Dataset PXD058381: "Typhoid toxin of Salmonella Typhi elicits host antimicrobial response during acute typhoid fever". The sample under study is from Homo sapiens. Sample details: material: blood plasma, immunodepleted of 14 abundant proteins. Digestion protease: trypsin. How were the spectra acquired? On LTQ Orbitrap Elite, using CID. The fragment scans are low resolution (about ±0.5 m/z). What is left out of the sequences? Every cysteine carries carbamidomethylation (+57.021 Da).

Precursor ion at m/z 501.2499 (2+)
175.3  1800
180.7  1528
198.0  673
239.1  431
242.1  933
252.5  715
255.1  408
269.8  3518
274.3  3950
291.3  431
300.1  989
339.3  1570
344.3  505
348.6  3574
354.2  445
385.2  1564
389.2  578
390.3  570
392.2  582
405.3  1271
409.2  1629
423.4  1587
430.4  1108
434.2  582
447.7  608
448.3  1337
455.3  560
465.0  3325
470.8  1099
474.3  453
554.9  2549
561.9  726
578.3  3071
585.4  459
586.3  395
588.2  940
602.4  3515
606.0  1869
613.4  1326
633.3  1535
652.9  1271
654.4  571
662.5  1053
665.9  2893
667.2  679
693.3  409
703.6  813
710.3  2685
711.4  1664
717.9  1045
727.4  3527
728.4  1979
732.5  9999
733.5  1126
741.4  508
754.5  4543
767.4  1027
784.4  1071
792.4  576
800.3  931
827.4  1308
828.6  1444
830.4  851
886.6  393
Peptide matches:
1. [Formyl]-QIDDIDVR (probable, 90%)
Modified residues: formylation on the N-terminus
Precursor mass error: +2.7 ppm
Explained intensity: 24%
Bond coverage: 6 of 7
Protein match: Apolipoprotein B-100 (APOB, P04114)
Position in protein: 4122-4129
Organism: Homo sapiens
Measured neutral mass: 1000.485 Da
Peak assignments: 732.5 = y6 | 274.3 = y2 | 175.3 = y1 | 423.4 = y7^2 | 385.2 = b3 | 613.4 = b5 | 827.4 = b7 | 733.5 = y6 M+1 | 389.2 = y3 | 585.4 = a5